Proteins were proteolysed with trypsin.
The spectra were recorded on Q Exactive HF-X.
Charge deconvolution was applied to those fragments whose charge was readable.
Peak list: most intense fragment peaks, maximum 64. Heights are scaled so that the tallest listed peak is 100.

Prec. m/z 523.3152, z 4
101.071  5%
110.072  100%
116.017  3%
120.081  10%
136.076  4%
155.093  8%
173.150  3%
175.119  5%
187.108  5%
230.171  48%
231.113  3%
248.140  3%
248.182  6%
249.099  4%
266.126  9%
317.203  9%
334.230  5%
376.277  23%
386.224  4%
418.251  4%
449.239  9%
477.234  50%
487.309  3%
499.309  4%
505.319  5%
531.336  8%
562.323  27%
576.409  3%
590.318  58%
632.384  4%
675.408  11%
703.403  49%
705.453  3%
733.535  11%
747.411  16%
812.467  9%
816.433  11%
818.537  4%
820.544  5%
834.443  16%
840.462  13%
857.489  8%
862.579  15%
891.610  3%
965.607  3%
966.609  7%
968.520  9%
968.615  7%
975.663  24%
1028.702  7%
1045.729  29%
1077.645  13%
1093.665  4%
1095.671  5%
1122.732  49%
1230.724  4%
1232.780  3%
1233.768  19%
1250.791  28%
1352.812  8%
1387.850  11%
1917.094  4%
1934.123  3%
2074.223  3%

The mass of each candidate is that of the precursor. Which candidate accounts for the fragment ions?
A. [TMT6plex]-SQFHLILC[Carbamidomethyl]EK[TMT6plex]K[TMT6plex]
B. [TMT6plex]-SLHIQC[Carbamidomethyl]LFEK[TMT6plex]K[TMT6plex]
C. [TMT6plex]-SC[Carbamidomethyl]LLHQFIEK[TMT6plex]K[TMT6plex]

Final answer: C, [TMT6plex]-SC[Carbamidomethyl]LLHQFIEK[TMT6plex]K[TMT6plex]. How many b and y ions does each candidate match? 4 for A, 7 for B and 13 for C.

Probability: 99%
Ion assignments:
  101.071 immonium Q
  110.072 immonium H
  120.081 immonium F
  230.171 cleaved tag
  266.126 int HQ
  317.203 b1
  376.277 y1
  449.239 a2
  477.234 b2
  487.309 int EK[TMT6plex]
  562.323 a3
  590.318 b3
  675.408 a4
  703.403 b4
  733.535 y2
  812.467 a5
  840.462 b5
  862.579 y3
  968.520 b6
  975.663 y4
  1122.732 y5
  1232.780 y6-H2O
  1233.768 y6-NH3
  1250.791 y6
  1387.850 y7